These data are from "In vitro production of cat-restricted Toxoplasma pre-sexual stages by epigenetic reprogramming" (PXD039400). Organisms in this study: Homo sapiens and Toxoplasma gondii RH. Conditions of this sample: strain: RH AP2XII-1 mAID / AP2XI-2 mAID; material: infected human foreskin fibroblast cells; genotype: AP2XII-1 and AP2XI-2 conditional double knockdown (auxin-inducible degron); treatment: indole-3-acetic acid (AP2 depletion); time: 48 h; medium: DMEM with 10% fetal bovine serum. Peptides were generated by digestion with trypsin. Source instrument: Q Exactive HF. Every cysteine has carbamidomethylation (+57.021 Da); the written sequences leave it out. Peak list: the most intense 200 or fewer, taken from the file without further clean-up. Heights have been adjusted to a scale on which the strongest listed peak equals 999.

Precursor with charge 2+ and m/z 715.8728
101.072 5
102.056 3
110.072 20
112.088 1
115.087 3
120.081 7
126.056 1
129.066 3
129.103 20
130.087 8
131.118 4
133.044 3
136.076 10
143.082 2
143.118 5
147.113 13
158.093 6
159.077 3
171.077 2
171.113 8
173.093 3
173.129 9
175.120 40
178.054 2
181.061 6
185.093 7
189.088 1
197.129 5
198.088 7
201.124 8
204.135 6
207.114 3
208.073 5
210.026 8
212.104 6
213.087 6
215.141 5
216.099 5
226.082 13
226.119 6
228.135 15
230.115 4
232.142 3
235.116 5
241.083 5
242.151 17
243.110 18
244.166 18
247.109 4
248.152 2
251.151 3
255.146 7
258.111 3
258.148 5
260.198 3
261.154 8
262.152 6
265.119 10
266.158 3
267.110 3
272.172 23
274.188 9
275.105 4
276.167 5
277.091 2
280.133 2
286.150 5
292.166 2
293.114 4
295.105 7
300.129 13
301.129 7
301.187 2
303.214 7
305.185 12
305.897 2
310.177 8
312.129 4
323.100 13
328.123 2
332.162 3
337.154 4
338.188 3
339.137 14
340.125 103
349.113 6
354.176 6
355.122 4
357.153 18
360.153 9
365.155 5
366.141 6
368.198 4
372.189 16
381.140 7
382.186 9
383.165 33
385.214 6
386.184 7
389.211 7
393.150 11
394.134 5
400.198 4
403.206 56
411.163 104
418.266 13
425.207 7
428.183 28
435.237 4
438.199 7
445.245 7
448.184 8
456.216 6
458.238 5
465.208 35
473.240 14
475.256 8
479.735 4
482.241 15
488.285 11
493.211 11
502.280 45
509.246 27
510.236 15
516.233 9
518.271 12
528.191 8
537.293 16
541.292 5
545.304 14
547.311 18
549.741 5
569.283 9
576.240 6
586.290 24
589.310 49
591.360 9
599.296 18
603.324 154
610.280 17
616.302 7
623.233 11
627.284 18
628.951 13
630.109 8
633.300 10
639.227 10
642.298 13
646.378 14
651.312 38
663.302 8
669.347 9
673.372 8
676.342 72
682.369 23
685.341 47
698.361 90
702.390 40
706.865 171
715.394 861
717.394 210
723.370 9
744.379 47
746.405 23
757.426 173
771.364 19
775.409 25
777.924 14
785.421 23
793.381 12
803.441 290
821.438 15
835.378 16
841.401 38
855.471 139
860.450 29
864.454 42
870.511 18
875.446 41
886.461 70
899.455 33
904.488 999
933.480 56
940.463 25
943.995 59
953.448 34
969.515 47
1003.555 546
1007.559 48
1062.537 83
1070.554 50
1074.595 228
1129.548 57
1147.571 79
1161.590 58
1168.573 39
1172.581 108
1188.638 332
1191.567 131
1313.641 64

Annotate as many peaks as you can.
ion	m/z
y1	175.120
y4	403.206
y5	502.280
y6	603.324
y8	803.441
y9	904.488
y10	1003.555
y11	1074.595
y12	1188.638
b2	243.110
b3	357.153
y1-NH3	158.093
y4-NH3	386.184
b2-NH3	226.082
b3-NH3	340.125
b4-NH3	411.163
b5-H2O	509.246
b5-NH3	510.236
a1	101.072
parent-H2O++	706.865
AV-CO internal	143.118
TS-H2O internal	171.077
AV internal	171.113
VT-CO internal	173.129
TS internal	189.088
IT-H2O internal	197.129
VT internal	201.124
IT internal	215.141
TVG internal	258.148
NNA internal	300.129
R-NH3 immonium	112.088

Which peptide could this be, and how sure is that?
QNNAVTSITVGGNR, 99%
Another precursor seems to contribute: IQEEGTEVELTGK (2+, m/z 716.86): y1 147.113, y2 204.135, b2 242.151, y3 305.185, y4 418.266, y5 547.311, y6 646.378, y10 1062.537